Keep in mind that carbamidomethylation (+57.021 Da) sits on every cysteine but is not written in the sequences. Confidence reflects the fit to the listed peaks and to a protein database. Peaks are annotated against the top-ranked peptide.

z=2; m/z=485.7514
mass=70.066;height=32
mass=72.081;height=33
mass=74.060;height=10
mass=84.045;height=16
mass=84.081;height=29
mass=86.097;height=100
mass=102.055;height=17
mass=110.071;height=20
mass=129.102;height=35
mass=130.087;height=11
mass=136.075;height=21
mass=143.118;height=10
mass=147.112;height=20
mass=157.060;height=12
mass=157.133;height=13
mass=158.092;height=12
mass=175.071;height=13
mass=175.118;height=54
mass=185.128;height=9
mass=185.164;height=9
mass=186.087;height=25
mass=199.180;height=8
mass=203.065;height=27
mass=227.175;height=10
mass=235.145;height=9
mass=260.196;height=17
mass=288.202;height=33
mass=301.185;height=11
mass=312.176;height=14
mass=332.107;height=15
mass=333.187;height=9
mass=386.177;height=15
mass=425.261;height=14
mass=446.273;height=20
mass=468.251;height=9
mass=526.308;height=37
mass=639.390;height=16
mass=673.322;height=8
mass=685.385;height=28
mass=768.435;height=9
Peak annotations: 175.118 y1 +R | 312.176 y2 +H | 425.261 y3 +I | 526.308 y4 +T | 639.390 y5 +L | 768.435 y6 +E | 203.065 b2 +SD | 332.107 b3 +E | 158.092 y1-NH3 | 175.071 a2 | 74.060 imm. T | 84.045 imm. E-H2O | 86.097 imm. L/I | 102.055 imm. E | 110.071 imm. H
Putative IDs:
#1 SDELTIHR, 0.99
Modifications: none
Molecular formula: C40H67N13O15
Matched intensity: 46%
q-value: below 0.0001
Order taken from the database: S1-D2

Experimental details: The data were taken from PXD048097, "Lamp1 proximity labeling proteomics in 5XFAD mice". organism=Mus musculus. Cleaved with trypsin. Mass spectrometer: Q Exactive. Fragmentation method: HCD.